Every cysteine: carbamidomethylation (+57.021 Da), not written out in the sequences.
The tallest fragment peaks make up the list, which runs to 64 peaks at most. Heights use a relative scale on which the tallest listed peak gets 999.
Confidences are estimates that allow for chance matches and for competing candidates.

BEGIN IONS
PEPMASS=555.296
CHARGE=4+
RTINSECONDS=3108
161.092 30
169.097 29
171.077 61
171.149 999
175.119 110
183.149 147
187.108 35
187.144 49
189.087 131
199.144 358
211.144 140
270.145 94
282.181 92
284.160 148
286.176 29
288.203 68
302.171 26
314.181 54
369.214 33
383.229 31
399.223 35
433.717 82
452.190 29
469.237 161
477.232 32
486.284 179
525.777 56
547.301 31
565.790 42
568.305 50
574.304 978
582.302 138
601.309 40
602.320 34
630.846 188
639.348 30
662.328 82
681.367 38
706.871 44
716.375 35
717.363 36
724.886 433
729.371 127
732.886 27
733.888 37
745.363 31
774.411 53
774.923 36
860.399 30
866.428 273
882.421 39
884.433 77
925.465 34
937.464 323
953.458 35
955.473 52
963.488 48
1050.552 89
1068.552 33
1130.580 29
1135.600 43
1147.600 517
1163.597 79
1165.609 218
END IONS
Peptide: LATQSNEITIPVTFESRAQL [more likely than not]
Precursor neutral mass: 2217.155 Da
Matched peaks: 574.304: y10^2, 1147.600: y10, 630.846: y11^2, 1050.552: y9, 525.777: y9^2, 565.790: y10-NH3^2, 681.367: y12^2, 477.232: internal VTFE, 286.176: b3, 1130.580: y10-NH3

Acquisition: The sample under study is from Homo sapiens. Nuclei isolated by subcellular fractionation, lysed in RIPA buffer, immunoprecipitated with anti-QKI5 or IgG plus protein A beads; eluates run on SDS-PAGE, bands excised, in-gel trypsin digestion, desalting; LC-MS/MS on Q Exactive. Experimental condition: strain: THP-1; material: nuclear lysate; treatment: IgG control immunoprecipitation. The protease used was trypsin. How were the spectra acquired? On Q Exactive, using HCD.